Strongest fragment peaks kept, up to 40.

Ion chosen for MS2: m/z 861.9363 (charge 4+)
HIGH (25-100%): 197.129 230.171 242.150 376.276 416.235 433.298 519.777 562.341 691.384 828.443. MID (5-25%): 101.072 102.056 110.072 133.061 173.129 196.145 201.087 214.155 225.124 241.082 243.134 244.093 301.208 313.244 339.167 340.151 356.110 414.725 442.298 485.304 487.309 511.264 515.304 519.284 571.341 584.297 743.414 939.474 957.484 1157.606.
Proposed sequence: (+229.16)-EQEK(+229.16)C(+57.02)ELQAALEEAEASLEHEEGK(+229.16) - 45%; (+229.16)-EQEK(+229.16)C(+57.02)EIQAALEEAEASLEHEEGK(+229.16) - 45%
Precursor neutral mass: 3443.716 Da
Peak labels under the best match: Imm-Q at 101.072; Imm-E at 102.056; Imm-H at 110.072; cleaved tag at 230.171; y1 at 376.276; y5^2 at 414.725; y2 at 433.298; y3 at 562.341; y4 at 691.384; y5 at 828.443; y6-H2O at 939.474; y6 at 957.484; y8 at 1157.606

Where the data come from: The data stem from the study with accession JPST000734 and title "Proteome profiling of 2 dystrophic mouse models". The biological material was derived from Mus musculus. Sample conditions: strain: C57BL/6 background; material: tibialis anterior muscle; health: mixed: healthy and Duchenne muscular dystrophy models; time: 80 weeks of age; multiplexed genotypes: wild type, mdx, mdx52 (3 mice each); fraction: IEF fraction 27. Digest: trypsin. Instrument used: Q Exactive. Fragmentation used: HCD.